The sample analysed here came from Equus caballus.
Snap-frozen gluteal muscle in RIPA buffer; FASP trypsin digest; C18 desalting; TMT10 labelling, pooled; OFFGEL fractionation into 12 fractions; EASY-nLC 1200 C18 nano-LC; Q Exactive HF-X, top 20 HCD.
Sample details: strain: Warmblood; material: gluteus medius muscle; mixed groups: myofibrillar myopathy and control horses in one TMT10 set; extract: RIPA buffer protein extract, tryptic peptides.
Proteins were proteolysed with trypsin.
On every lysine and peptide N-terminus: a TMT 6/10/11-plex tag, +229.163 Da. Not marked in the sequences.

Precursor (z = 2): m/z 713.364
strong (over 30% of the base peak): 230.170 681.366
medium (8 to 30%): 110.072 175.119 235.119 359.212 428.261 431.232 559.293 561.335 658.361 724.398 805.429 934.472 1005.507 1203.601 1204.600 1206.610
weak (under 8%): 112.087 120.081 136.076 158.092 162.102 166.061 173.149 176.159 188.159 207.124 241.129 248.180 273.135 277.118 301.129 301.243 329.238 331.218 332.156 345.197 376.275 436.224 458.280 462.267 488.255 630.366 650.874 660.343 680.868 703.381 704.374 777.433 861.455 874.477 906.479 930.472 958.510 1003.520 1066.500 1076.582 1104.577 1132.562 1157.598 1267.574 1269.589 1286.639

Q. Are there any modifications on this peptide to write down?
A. Yes, the peptide is modified: oxidation on M9.

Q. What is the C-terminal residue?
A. Residue: arginine (R).

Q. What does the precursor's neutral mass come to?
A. Neutral mass: 1424.713 Da; formula: (m/z − 1.00728) × 2.

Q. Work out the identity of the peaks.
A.
mz,ion
175.119,y1 +R
359.212,b1 +E
488.255,b2 +E
559.293,b3 +A
658.361,b4 +V
805.429,b5 +F
934.472,b6 +E
1005.507,b7 +A
1104.577,b8 +V
158.092,y1-NH3
428.261,y4-CH4SO
704.374,y6-CH4SO
874.477,y8-CH4SO
1003.520,y9-CH4SO
331.218,a1
630.366,a4
777.433,a5
906.479,a6
1076.582,a8
681.366,prec-CH4SO++
112.087,immonium R-NH3
120.081,immonium F
230.170,cleaved tag

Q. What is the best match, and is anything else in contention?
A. EEAVFEAVM[+15.9949]R
Match confidence: 0.99

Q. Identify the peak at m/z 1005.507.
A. m/z 1005.507 = b7; the first 7 residues (EEAVFEA), charge 1+.

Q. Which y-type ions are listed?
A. y1.

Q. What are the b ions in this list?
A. b1, b2, b3, b4, b5, b6, b7 and b8.

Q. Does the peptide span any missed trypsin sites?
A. None present.